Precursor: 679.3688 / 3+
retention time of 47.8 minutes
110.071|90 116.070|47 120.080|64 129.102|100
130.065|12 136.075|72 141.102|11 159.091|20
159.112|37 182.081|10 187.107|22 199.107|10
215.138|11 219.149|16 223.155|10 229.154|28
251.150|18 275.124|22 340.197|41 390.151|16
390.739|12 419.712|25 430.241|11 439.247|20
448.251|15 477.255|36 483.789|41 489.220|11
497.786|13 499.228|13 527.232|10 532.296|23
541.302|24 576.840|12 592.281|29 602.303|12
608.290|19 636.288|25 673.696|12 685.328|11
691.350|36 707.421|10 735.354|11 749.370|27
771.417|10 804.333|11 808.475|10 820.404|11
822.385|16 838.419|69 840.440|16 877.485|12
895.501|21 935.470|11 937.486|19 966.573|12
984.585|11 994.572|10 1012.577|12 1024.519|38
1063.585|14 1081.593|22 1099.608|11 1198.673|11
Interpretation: EPKRTLTSVSVFVDHHLA, high, 90%
Formula: C91H146N26O27
Matched intensity: 56%
Neutral mass: 2035.085 Da
Stretches of unproven order: E1-V9, H16-A18
Identified fragments:
110.071  immonium H
120.080  immonium F
159.112  SV-CO internal
187.107  SV internal
199.107  a2+
215.138  TL internal
223.155  HL-CO internal
251.150  HL internal
275.124  HH internal
340.197  y3+
390.151  DHH internal
419.712  y7++
448.251  b8-H2O++
477.255  y4+
489.220  VDHH internal
497.786  b9-H2O++
499.228  FVDH internal
541.302  b10-H2O++
592.281  y5+
673.696  p-NH3+++
691.350  y6+
707.421  b6-H2O+
771.417  b14-H2O++
820.404  y7-H2O+
838.419  y7+
840.440  b15-NH3++
895.501  b8-H2O+
937.486  y8+
984.585  a9+
994.572  b9-H2O+
1012.577  b9+
1024.519  y9+
1081.593  b10-H2O+
1099.608  b10+
1198.673  b11+

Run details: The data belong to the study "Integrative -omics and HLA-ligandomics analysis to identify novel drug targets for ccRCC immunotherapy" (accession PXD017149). This sample is of Homo sapiens origin. Conditions of this sample: material: tumor tissue; clinical group: clear cell renal cell carcinoma; extract: HLA class II peptides (Tü39 and L243 immunoprecipitation). Note that the peptides were measured with no protease digestion. MS2 spectra: HCD, acquired on LTQ Orbitrap.